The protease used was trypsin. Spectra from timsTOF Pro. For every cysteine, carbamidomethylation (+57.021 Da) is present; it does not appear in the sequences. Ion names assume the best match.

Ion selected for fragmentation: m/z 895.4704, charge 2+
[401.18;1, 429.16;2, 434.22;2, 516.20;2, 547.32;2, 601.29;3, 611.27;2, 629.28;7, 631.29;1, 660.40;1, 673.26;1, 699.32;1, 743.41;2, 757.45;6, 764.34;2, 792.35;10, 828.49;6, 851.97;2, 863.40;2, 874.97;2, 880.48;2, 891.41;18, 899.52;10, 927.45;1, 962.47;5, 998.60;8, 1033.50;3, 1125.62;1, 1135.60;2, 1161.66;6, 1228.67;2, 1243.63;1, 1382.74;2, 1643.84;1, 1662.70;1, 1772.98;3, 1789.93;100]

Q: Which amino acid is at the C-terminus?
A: That is lysine (K).

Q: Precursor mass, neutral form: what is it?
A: Mass (neutral) 1788.926 Da, computed as (m/z − 1.00728) × 2.

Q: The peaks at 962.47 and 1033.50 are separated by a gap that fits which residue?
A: The difference is 71.03, which corresponds to alanine (A), residue mass 71.04.

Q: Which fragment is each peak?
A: 434.22 y4; 547.32 y5 +I; 660.40 y6 +I; 757.45 y7 +P; 828.49 y8 +A; 899.52 y9 +A; 998.60 y10 +V; 1161.66 y11 +Y; 851.97 y16^2; 401.18 b4; 516.20 b5 +D; 629.28 b6 +I; 792.35 b7 +Y; 891.41 b8 +V; 962.47 b9 +A; 1033.50 b10 +A; 1243.63 b12 +PI; 1643.84 b16; 611.27 b6-H2O; 601.29 a6; 429.16 internal-PESD

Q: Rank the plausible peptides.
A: SPESDIYVAAPIIEASK (near certain)

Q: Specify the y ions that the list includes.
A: y4, y5, y6, y7, y8, y9, y10, y11 and y16.

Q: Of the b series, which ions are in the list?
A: b4, b5, b6, b7, b8, b9, b10, b12 and b16.

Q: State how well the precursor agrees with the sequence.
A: By calculation the m/z is 895.4645, which means an error of +6.5 ppm.